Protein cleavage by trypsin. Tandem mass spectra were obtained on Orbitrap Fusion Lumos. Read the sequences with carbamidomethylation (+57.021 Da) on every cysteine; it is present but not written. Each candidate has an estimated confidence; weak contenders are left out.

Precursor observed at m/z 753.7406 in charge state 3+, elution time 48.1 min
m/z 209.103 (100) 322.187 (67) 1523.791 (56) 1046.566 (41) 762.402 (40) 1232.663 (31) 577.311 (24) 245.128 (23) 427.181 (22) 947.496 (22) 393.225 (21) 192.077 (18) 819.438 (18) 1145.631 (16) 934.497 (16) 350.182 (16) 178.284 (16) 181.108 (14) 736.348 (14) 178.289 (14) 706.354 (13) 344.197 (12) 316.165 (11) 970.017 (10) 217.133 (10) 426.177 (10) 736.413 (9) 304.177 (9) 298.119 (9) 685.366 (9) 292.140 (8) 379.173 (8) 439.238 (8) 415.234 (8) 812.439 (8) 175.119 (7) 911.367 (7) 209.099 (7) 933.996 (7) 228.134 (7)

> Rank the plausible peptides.
1. AHLAPFVPGHSVVQIEGMLTR: confident, 99%

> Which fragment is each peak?
y1 (175.12) | y5 (577.31) | y6 (706.35) | y7 (819.44) | y8 (947.50) | y9 (1046.57) | y10 (1145.63) | y11 (1232.66) | y12^2+ (685.37) | y14 (1523.79) | y14^2+ (762.40) | y17^2+ (934.00) | b2 (209.10) | b3 (322.19) | b4 (393.23) | b7 (736.41) | b3-H2O (304.18) | a2 (181.11) | int. PF-CO (217.13) | int. VQ (228.13) | int. PF (245.13) | int. PGH (292.14) | int. APF (316.17) | int. PFV (344.20) | int. PGHS (379.17) | int. APFV (415.23)

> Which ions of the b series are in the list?
b2, b3, b4 and b7.

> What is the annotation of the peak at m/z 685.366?
Ion y12^2+ is the peak at m/z 685.366: the last 12 residues (HSVVQIEGMLTR), charge 2+.

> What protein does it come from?
Glycine dehydrogenase (decarboxylating) (gcvP, Q8XD33), residues 728 to 748.

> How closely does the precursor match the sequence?
A theoretical m/z of 753.7404 puts the error at +0.3 ppm.